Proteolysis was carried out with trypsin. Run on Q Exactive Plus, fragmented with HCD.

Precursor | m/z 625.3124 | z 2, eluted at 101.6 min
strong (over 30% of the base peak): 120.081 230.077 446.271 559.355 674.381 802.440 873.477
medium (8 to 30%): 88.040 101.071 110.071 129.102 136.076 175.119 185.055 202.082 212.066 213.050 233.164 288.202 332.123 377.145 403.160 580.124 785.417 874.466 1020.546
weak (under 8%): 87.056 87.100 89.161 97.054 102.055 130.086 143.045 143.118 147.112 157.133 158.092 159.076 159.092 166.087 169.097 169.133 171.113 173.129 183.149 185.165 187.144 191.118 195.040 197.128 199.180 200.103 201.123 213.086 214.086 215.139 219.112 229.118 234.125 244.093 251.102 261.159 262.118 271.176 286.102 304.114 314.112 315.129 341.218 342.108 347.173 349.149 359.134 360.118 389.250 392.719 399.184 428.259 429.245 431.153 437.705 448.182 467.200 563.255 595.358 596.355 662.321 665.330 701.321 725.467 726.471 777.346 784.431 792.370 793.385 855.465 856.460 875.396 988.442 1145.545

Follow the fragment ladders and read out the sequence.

Converting the precursor at m/z 625.3124 (2+) to neutral mass gives 1248.610 Da.

y-ion ladder, read starting at the C-terminus, from H2O plus a proton (19.018):
y1 175.119: +156.101 = R
y2 288.202: +113.083 = L/I
y3 389.250: +101.048 = T
y4 446.271: +57.021 = G
y5 559.355: +113.084 = L/I
y6 674.381: +115.026 = D
y7 802.440: +128.059 = Q
y8 873.477: +71.037 = A
y9 1020.546: +147.069 = F
From the last y ion to the intact peptide (MH+): 229.07 = a gap, perhaps D + N

b series, reading in from the N-terminus, initial value a proton (1.007):
b2 230.077: +229.070 = a gap, perhaps D + N
b3 377.145: +147.068 = F
b4 448.182: +71.037 = A

So far the sequence reads (229.070 Da)FAQDLGTLR, with masses in place of the unread parts. Read L as L or I.

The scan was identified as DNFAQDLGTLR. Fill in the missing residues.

The gap of 229.070 is DN, calculated 229.070.
Peptide mass: 1248.610 Da (calculated).

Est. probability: 0.99
Peak labels:
230.077 → b2
873.477 → y8
120.081 → imm F
802.440 → y7
559.355 → y5
674.381 → y6
446.271 → y4
175.119 → y1
377.145 → b3
1020.546 → y9
785.417 → y7-NH3
212.066 → b2-H2O
213.050 → b2-NH3
202.082 → a2
88.040 → a1
101.071 → imm Q
288.202 → y2
360.118 → b3-NH3
201.123 → internal DL-CO
219.112 → internal FA
784.431 → y7-H2O
191.118 → internal FA-CO
389.250 → y3
143.118 → internal LG-CO
392.719 → y7-H2O²⁺
349.149 → a3
87.056 → imm N
171.113 → internal LG
431.153 → b4-NH3
448.182 → b4
262.118 → internal NF
215.139 → internal TL
197.128 → internal TL-H2O
359.134 → b3-H2O
159.076 → internal GT
158.092 → y1-NH3
271.176 → y2-NH3
855.465 → y8-H2O
187.144 → internal TL-CO
347.173 → internal FAQ
428.259 → y4-H2O
234.125 → internal NF-CO
315.129 → internal AQD
244.093 → internal QD
229.118 → internal DL
429.245 → y4-NH3
200.103 → internal AQ